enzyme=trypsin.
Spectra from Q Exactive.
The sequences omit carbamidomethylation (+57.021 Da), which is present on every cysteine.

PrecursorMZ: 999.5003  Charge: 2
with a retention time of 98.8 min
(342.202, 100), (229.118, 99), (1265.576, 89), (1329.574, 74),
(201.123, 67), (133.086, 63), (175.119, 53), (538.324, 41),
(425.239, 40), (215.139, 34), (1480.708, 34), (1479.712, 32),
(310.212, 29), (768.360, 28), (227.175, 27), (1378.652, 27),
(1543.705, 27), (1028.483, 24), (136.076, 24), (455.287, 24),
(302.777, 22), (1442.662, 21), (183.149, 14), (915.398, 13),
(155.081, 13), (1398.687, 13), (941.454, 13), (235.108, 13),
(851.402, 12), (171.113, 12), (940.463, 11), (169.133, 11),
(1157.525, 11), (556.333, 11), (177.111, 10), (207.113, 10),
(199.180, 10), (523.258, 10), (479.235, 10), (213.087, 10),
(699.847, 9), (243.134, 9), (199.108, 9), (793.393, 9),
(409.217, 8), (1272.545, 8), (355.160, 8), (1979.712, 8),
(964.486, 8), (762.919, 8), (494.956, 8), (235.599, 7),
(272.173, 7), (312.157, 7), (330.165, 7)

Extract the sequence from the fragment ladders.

For precursor m/z 999.5003 and charge 2+: neutral mass 1996.986 Da.

y ions: C-terminus first, starting mass water plus a proton (19.018):
y1 175.119: +156.101 = R
y3 409.217: +234.098 = a gap, perhaps A + Y, or F + S, or H + P
y4 523.258: +114.041 = N
y ion 768.360: +245.102 = a gap, perhaps M + N
y ion 915.398: +147.038 = M(+15.99)
y ion 1028.483: +113.085 = L/I
y ion 1157.525: +129.042 = E
y ion 1272.545: +115.020 = D
y ion 1329.574: +57.029 = G
y ion 1442.662: +113.088 = L/I
y ion 1543.705: +101.043 = T
End of the y ladder to MH+: 454.29 = an unassigned stretch

b ions in order from the N-terminus, measured from a proton (1.007):
b2 229.118: +228.111 = a gap, perhaps D + L/I, or E + V, or M + P
b3 342.202: +113.084 = L/I
b4 455.287: +113.085 = L/I
b5 556.333: +101.046 = T

The steps fix <228.111>LLTLGDELM(ox)<245.102>N<234.098>R, where a mass stands for residues that they leave open. L stands for leucine or isoleucine, which have the same mass.

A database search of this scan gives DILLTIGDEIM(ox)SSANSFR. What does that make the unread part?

228.111 = DI (calculated 228.111)
245.102 = SSA (calculated 245.101)
234.098 = SF (calculated 234.100)
Calculated mass 1996.978 Da; observed 1996.986 Da.

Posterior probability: 99%
What each peak is:
int(IG)	171.113
y1	175.119
int(IL-CO)	199.180
a2	201.123
int(SF-CO)	207.113
int(LT)	215.139
int(IL)	227.175
b2	229.118
int(SF)	235.108
int(EI)	243.134
b3	342.202
y3	409.217
b4	455.287
y4	523.258
b5-H2O	538.324
b5	556.333
y7	768.360
y8-CH4SO	851.402
y8	915.398
y9-CH4SO	964.486
y9	1028.483
y10	1157.525
y12-CH4SO	1265.576
y11	1272.545
y12	1329.574
y13-CH4SO	1378.652
y13	1442.662
y14-CH4SO	1479.712
y14-CH4SO 13C	1480.708
y14	1543.705